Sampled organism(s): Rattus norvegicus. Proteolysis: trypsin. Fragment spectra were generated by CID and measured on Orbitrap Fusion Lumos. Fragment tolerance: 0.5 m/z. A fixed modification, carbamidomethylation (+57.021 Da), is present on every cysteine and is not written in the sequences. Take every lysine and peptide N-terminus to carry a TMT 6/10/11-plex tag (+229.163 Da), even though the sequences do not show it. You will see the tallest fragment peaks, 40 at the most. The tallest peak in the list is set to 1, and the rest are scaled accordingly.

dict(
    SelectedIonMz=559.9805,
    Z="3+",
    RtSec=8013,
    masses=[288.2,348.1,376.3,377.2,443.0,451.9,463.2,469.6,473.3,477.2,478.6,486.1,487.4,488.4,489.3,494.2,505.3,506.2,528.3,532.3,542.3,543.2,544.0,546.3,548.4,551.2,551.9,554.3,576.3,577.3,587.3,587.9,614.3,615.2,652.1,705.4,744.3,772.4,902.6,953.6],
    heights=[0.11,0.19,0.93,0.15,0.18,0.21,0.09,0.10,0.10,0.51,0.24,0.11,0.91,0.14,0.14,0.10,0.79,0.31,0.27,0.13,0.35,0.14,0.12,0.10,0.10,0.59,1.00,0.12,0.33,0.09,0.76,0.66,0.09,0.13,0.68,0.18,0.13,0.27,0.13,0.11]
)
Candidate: ELETSLAEAEK
How sure: secure, 99%
Modifications: only the fixed ones
Mass error: -2.5 ppm
Bond coverage: 5 of 10
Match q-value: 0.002
Organism: Rattus norvegicus
Neutral mass: 1676.920 Da
Order not shown by the fragments: E1-L6
Ions assigned: 551.9 = b(8)^2+ | 376.3 = y(1) | 487.4 = b(7)^2+ | 505.3 = y(2) | 587.3 = b(9)^2+ | 652.1 = b(10)^2+ | 576.3 = y(3) | 506.2 = y(2) 13C | 451.9 = b(6)^2+ | 705.4 = y(4) | 377.2 = y(1) 13C | 902.6 = b(6) | 554.3 = prec-H2O^3+ | 577.3 = y(3) 13C